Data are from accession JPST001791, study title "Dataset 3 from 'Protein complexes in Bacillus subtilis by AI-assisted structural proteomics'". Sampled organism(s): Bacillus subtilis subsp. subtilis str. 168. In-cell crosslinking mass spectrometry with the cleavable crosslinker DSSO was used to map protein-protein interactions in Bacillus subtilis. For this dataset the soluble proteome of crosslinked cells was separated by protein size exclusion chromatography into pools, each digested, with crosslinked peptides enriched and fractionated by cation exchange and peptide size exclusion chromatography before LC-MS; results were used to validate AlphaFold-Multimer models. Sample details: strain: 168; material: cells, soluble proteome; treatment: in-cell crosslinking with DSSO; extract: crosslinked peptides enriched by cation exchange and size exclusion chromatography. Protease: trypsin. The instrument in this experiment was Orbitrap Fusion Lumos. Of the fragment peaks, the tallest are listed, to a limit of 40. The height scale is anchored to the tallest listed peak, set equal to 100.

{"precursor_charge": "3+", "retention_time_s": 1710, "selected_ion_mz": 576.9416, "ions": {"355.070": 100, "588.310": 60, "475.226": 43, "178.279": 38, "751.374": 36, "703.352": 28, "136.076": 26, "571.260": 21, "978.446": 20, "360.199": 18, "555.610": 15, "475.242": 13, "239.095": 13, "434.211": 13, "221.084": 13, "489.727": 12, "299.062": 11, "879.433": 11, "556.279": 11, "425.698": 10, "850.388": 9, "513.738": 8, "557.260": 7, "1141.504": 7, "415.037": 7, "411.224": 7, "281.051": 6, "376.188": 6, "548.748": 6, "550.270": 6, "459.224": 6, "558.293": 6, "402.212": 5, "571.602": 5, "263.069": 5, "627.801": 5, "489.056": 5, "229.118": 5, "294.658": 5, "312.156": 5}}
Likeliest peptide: RGNFIDM[Oxidation]QYLDANR
Est. probability: 99%
Molecular formula: C73H113N23O24S; Calculated mass: 1727.8050 Da; Explained intensity: 57%; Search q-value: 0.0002; Protein's organism: Bacillus subtilis; Precursor neutral mass: 1727.803 Da
Peak labels: 360.20: y3 +ANR, 475.23: y4 +D, 588.31: y5 +L, 294.66: y5(2+), 751.37: y6 +Y, 376.19: y6(2+), 879.43: y7 +Q, 513.74: y8(2+) +M[Oxidation], 475.24: b4, 703.35: b6 +ID, 850.39: b7 +M[Oxidation], 425.70: b7(2+), 978.45: b8 +Q, 489.73: b8(2+), 1141.50: b9 +Y, 571.26: b9(2+), 627.80: b10(2+) +L, 229.12: b4-H2O(2+), 555.61: p-CH4SO(3+), 263.07: internal DM[Oxidation], 136.08: imm. Y